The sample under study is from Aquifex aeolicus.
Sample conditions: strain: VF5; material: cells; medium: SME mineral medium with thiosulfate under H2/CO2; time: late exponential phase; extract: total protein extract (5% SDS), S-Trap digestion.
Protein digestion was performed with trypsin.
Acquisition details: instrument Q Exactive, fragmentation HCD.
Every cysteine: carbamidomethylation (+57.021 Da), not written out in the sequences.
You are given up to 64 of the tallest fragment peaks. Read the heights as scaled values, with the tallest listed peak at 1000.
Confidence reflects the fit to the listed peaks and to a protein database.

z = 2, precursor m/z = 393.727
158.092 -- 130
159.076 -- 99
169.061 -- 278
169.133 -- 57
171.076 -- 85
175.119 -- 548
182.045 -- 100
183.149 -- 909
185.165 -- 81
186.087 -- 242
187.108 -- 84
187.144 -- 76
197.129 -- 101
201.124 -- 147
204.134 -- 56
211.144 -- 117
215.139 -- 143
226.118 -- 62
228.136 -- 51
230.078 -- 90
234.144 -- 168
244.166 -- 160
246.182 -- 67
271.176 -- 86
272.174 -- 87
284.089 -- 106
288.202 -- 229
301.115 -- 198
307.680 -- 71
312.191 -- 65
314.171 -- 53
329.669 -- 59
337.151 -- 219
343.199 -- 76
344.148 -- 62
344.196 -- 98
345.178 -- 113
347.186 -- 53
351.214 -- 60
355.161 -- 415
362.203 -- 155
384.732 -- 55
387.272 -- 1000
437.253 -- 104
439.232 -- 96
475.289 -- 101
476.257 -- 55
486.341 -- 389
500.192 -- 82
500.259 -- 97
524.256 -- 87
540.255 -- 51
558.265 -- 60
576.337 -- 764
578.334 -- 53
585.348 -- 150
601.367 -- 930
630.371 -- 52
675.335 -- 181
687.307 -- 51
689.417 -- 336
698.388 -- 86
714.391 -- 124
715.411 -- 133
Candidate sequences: {"ANDVVIR": "high, 99%"}
Modified residues: none
Theoretical neutral mass: 785.4396 Da
Share of listed intensity explained: 40%
Backbone bonds with an ion: 6 of 6
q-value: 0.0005
Neutral mass: 785.439 Da
Stretches of unproven order: none
Peak assignments:
a(2)	158.092
b(2)-NH3	169.061
y(1)	175.119
b(2)	186.087
y(2)-NH3	271.176
b(3)-NH3	284.089
y(2)	288.202
b(3)	301.115
int(DVV)	314.171
y(3)	387.272
y(4)	486.341
y(5)	601.367
y(6)-NH3	698.388
y(6)	715.411